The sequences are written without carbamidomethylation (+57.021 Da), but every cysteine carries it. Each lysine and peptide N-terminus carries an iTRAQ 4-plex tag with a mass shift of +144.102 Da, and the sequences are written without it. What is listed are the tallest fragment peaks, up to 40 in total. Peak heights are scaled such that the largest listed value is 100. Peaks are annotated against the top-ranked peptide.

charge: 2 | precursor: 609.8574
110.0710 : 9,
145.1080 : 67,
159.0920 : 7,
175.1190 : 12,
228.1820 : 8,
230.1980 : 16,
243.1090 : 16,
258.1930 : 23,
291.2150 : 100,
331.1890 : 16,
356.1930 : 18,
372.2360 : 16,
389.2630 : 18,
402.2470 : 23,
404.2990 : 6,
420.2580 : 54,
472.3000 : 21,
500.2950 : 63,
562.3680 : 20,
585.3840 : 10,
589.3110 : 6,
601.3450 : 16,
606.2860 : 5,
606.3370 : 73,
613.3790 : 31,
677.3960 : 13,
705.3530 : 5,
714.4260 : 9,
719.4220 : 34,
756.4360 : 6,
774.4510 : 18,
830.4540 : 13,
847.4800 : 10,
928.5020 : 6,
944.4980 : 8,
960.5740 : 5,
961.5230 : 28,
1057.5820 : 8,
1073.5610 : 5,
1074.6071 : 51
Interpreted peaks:
291.2150: y1+
420.2580: y2+
606.3370: y3+
719.4220: y4+
847.4800: y5+
961.5230: y6+
258.1930: b1+
372.2360: b2+
500.2950: b3+
613.3790: b4+
928.5020: b6+
402.2470: y2-H2O+
589.3110: y3-NH3+
830.4540: y5-NH3+
944.4980: y6-NH3+
230.1980: a1+
472.3000: a3+
585.3840: a4+
601.3450: p-NH3++
243.1090: int. NQ
356.1930: int. NQL
159.0920: imm. W
145.1080: cleaved tag
Interpretation: LNQLWEK
Confidence in the match: confident
Modified residues: only the fixed ones
Calculated mass: 1217.7012 Da
Explained intensity: 75%
Cleavages seen: 6 of 6
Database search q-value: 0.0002
Species: Mus musculus
Order taken from the database: none

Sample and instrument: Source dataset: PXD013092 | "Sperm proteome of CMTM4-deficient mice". This sample is of Mus musculus origin. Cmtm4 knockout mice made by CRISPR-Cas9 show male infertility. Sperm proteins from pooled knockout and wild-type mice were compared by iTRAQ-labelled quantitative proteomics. Conditions of this sample: material: sperm; itraq mix: Cmtm4 knockout and wild type. Proteins were cut into peptides with trypsin. These spectra were measured on Q Exactive.